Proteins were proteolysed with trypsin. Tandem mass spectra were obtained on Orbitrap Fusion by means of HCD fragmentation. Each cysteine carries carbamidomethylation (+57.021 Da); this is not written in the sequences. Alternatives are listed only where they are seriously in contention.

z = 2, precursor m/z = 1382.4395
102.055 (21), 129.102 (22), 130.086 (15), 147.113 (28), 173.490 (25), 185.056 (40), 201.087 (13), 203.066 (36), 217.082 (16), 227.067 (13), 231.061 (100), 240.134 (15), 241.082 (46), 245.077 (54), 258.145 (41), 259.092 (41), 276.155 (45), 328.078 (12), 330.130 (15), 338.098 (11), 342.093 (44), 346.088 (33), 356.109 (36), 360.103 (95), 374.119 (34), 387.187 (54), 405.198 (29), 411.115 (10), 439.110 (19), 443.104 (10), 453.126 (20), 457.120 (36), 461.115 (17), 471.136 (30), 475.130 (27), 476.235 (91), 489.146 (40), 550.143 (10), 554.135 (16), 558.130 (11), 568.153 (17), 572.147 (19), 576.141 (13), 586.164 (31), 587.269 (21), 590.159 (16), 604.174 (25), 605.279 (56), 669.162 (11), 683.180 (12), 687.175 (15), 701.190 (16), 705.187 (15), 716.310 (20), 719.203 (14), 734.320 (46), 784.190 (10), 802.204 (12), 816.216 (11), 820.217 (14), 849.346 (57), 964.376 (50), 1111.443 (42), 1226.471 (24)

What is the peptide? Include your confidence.
DDEEDDDEDDDDDDFDDEEAEEK
Conf.: 99%

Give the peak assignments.
231.061,b2
360.103,b3
476.235,y4
849.346,y7
605.279,y5
387.187,y3-H2O
245.077,internal DE
964.376,y8
734.320,y6
241.082,internal EE-H2O
276.155,y2
342.093,b3-H2O
1111.443,y9
259.092,internal EE
258.145,y2-H2O
489.146,b4
356.109,internal DEE-H2O
203.066,a2
374.119,internal DEE
346.088,internal DDD
586.164,b5-H2O
471.136,b4-H2O
405.198,y3
147.113,y1
475.130,internal EDDD
604.174,b5
1226.471,y10
129.102,y1-H2O
102.055,immonium E
587.269,y5-H2O
716.310,y6-H2O
461.115,internal DDDD
701.190,b6-H2O
217.082,internal DE-CO
330.130,internal EEA
130.086,y1-NH3
719.203,b6
201.087,internal EA
227.067,internal DE-H2O
816.216,b7-H2O

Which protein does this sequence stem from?
Nucleophosmin (NPM1, P06748), residues 167 to 189.

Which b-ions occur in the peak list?
b2, b3, b4, b5 and b6.